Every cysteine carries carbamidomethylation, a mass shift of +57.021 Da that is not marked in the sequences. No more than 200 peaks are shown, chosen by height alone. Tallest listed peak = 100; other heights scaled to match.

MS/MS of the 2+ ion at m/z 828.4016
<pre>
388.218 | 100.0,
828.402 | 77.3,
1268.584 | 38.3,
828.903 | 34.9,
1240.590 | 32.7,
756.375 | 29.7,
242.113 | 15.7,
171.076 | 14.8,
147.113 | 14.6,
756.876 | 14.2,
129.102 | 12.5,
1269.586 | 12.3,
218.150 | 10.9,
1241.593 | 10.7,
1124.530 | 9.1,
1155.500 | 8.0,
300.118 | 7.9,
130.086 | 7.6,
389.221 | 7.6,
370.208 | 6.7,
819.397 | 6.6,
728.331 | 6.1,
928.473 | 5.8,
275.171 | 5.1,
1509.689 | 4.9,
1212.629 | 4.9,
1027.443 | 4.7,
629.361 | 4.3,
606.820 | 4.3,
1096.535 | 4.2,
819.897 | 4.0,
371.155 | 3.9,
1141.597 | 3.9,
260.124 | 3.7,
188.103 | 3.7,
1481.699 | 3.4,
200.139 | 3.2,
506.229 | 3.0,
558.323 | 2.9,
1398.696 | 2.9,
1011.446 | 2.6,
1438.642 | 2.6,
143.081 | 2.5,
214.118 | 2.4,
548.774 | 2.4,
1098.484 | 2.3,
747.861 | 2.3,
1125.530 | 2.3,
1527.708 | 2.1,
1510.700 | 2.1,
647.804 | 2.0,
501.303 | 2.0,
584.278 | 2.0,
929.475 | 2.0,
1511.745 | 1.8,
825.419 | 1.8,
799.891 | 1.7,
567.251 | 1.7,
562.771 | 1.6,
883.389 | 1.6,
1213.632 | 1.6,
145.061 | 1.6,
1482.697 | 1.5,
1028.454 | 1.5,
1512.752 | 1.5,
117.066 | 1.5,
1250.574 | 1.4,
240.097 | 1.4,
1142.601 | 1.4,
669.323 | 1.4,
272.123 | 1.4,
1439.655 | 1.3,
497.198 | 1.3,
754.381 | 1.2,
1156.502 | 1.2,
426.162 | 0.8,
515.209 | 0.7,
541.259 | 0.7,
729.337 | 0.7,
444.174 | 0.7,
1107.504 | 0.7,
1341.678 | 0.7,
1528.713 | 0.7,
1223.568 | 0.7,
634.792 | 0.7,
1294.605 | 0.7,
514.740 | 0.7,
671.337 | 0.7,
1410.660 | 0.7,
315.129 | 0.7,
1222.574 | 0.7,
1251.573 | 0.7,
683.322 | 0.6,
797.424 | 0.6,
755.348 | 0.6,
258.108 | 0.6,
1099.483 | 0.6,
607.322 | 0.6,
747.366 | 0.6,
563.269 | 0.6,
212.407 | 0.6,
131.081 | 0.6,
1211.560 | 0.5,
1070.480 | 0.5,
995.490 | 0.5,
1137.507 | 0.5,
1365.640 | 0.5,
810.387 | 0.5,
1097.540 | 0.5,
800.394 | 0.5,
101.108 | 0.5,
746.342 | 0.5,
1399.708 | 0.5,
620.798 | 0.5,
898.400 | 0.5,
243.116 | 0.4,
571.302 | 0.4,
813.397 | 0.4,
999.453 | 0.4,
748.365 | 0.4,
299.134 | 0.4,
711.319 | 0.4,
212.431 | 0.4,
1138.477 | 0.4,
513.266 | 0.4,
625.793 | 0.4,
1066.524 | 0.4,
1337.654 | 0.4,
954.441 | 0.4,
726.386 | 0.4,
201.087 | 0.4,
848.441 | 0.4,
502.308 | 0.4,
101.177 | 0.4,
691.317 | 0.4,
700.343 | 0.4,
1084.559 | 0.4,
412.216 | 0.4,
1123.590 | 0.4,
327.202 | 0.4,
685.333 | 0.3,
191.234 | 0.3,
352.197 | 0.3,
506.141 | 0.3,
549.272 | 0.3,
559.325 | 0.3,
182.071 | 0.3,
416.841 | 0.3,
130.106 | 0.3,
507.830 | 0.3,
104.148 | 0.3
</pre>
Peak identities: 147.113 y1+; 218.150 y2+; 275.171 y3+; 388.218 y4+; 501.303 y5+; 558.323 y6+; 629.361 y7+; 928.473 y10+; 1141.597 y12+; 571.302 y12++; 1212.629 y13+; 606.820 y13++; 1341.678 y14+; 671.337 y14++; 1398.696 y15+; 1511.745 y16+; 756.375 y16++; 799.891 y17++; 145.061 b2+; 258.108 b3+; 315.129 b4+; 444.174 b5+; 515.209 b6+; 728.331 b8+; 898.400 b10+; 1027.443 b11+; 1098.484 b12+; 1155.500 b13+; 1268.584 b14+; 634.792 b14++; 691.317 b15++; 1438.642 b16+; 1509.689 b17+; 755.348 b17++; 129.102 y1-H2O+; 130.086 y1-NH3+; 200.139 y2-H2O+; 370.208 y4-H2O+; 1123.590 y12-H2O+; 747.366 y16-H2O++; 747.861 y16-NH3++; 240.097 b3-H2O+; 426.162 b5-H2O+; 497.198 b6-H2O+; 1138.477 b13-NH3+; 1250.574 b14-H2O+; 625.793 b14-H2O++; 746.342 b17-H2O++; 117.066 a2+; 700.343 a8+; 999.453 a11+; 1070.480 a12+; 1240.590 a14+; 1410.660 a16+; 1481.699 a17+; 819.397 parent-H2O++; 828.402 parent++; 143.081 internal P(ox)G-CO; 171.076 internal P(ox)G; 201.087 internal SP(ox); 242.113 internal P(ox)GA; 300.118 internal P(ox)GE; 371.155 internal P(ox)GEA; 541.259 internal P(ox)GEAGL; 584.278 internal P(ox)GEAGR; 101.108 Imm-K; 130.106 y1-H2O+ iso1; 243.116 internal P(ox)GA iso1; 389.221 y4+ iso1; 502.308 y5+ iso1; 559.325 y6+ iso1; 607.322 y13++ iso1; 729.337 b8+ iso1; 748.365 y16-NH3++ iso1; 756.876 y16++ iso1; 800.394 y17++ iso1; 819.897 parent-H2O++ iso1; 828.903 parent++ iso1; 929.475 y10+ iso1; 1028.454 b11+ iso1; 1099.483 b12+ iso1; 1142.601 y12+ iso1; 1156.502 b13+ iso1; 1213.632 y13+ iso1; 1241.593 a14+ iso1; 1251.573 b14-H2O+ iso1; 1269.586 b14+ iso1; 1399.708 y15+ iso1; 1439.655 b16+ iso1; 1482.697 a17+ iso1; 1510.700 b17+ iso1; 1512.752 y16+ iso1
Match: GSP(ox)GEAGRP(ox)GEAGLP(ox)GAK
Est. probability: 0.99
Runners-up: -
Elemental formula: C67H110N22O27
Precursor error: -1.5 ppm
Intensity explained: 90%
Cleavages seen: 15 of 17
Protein: Collagen alpha-1(I) chain (Col1a1, P11087)
Precursor neutral mass: 1654.789 Da
Residues whose order the peaks leave open: G7-R8, P9-G10

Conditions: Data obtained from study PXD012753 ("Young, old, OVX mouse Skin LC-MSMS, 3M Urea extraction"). The analysed material came from Mus musculus. Recorded for this sample: material: ventral skin; extract: urea extraction. Recorded on Q Exactive.